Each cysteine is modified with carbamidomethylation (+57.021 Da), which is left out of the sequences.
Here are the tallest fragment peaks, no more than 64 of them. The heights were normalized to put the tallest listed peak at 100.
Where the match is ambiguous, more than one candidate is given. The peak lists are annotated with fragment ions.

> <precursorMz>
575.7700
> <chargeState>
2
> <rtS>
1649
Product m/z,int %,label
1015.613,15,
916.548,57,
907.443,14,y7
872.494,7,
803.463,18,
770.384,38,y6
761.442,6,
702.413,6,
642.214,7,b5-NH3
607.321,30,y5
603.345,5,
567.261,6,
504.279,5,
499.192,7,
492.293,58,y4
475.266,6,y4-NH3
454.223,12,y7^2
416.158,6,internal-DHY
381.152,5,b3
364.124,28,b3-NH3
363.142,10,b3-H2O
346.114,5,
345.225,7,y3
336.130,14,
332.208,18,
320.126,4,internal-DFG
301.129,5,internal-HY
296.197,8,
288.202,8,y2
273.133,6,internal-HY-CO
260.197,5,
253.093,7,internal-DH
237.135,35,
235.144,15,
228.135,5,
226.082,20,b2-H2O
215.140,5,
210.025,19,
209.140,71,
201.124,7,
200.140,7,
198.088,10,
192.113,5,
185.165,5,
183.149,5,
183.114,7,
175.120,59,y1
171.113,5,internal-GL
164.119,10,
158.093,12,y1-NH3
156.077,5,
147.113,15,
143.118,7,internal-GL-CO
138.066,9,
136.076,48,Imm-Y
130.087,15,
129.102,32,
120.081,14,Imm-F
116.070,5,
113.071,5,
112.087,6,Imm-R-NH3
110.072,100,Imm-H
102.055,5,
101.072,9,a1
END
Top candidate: QDHYDFGLR
Confidence: 99%
PTMs: none
Calculated monoisotopic mass: 1149.5203 Da
Intensity explained: 52%
Source protein: Dynein axonemal heavy chain 2 (DNAH2, Q9P225)
Position in protein: 1970-1978
Taxon: Homo sapiens
Neutral mass: 1149.525 Da
Stretches of unproven order: Q1-D2

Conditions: Species sampled: Homo sapiens. Sample details: material: ejaculated spermatozoa. The proteins had been digested by trypsin. Tandem mass spectra were obtained by HCD.